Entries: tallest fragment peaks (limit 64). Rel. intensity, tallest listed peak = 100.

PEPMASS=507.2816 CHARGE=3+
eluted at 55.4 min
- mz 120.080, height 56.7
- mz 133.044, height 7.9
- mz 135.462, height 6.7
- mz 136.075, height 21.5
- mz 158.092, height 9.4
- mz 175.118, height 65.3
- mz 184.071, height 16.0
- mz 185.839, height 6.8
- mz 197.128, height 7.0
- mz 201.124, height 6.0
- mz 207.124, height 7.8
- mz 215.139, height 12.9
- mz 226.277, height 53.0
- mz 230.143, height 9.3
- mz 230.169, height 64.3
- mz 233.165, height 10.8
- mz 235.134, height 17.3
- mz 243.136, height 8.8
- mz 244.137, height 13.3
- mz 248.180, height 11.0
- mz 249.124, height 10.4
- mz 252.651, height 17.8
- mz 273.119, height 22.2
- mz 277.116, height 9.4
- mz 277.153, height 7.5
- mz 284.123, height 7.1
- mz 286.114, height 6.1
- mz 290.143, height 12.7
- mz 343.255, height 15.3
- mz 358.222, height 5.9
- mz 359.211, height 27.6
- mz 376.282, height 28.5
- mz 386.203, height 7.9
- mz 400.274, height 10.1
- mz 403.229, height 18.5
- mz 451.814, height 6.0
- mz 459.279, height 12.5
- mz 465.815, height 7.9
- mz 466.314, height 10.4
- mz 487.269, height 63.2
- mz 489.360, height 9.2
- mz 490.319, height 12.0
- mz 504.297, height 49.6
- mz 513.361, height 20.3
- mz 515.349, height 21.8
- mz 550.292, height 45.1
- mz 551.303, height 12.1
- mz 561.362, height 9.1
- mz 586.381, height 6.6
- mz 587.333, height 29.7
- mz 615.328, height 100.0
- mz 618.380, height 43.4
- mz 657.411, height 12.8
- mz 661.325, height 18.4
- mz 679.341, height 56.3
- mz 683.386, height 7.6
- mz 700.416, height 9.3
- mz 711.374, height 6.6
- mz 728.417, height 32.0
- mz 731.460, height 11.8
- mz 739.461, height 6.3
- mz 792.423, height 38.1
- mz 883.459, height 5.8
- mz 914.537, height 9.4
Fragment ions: 175.118 -> y1 +R | 290.143 -> y2 +D | 403.229 -> y3 +L | 550.292 -> y4 +F | 679.341 -> y5 +E | 792.423 -> y6 +L | 359.211 -> b1 +(+229.16)-E | 487.269 -> b2 +Q | 615.328 -> b3 +Q | 728.417 -> b4 +L | 158.092 -> y1-NH3 | 273.119 -> y2-NH3 | 386.203 -> y3-NH3 | 661.325 -> y5-H2O | 459.279 -> a2 | 587.333 -> a3 | 700.416 -> a4 | 249.124 -> internal EF-CO | 277.116 -> internal EF | 120.080 -> Imm-F | 230.169 -> intact tag
Best hit: (+229.16)-EQQLLEFLDR
Conf.: 99%
Explained intensity: 55% | Backbone bonds with an ion: 9 of 9 | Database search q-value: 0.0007 | Protein: Tetratricopeptide repeat protein 5 (TTC5, Q8N0Z6) | Protein positions: 264-273 | Organism: Homo sapiens | Precursor neutral mass: 1518.823 Da | Order not fixed by the main ion series: none

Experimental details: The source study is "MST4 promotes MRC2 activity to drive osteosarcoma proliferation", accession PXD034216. The analysed material came from Homo sapiens. Conditions of this sample: strain: SaOS-2; material: osteosarcoma cells; tmt mix: MST4 overexpression and empty vector control, three replicates each. Proteins were subjected to digestion with trypsin. Data were collected with HCD fragmentation on Orbitrap Fusion.